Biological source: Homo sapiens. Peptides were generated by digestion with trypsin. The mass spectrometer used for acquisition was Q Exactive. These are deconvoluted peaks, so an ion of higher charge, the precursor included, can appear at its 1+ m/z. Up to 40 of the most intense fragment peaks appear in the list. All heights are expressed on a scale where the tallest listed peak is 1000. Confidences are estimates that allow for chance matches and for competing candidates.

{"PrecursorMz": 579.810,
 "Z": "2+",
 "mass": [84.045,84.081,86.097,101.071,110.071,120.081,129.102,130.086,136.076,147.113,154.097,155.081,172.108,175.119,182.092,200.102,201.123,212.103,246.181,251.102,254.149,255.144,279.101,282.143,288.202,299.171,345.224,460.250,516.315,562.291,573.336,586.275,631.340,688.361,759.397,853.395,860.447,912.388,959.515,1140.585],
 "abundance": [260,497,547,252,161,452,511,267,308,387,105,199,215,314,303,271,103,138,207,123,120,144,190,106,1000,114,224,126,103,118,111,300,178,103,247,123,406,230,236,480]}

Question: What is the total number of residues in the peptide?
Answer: 10 residues in total.

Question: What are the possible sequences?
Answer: QAVTQDLDLR
Confidence: confident

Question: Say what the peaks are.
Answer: y1 +R 175.119; y2 +L 288.202; y4 +LD 516.315; y5 +D 631.340; y6 +Q 759.397; y7 +T 860.447; y8 +V 959.515; b2 +QA 200.102; b3 +V 299.171; b2-H2O 182.092; b3-NH3 282.143; b8-H2O 853.395; a1 101.071; a2 172.108; int. VT 201.123; imm(Q-NH3) 84.045; imm(L/I) 86.097

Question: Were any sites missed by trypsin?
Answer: None present.

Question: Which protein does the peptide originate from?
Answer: Reelin (RELN, P78509), residues 2936 to 2945.

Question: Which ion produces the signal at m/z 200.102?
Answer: At m/z 200.102 the ion is b2, which denotes the first 2 residues (QA), charge 1+.

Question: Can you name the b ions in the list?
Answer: b2 and b3.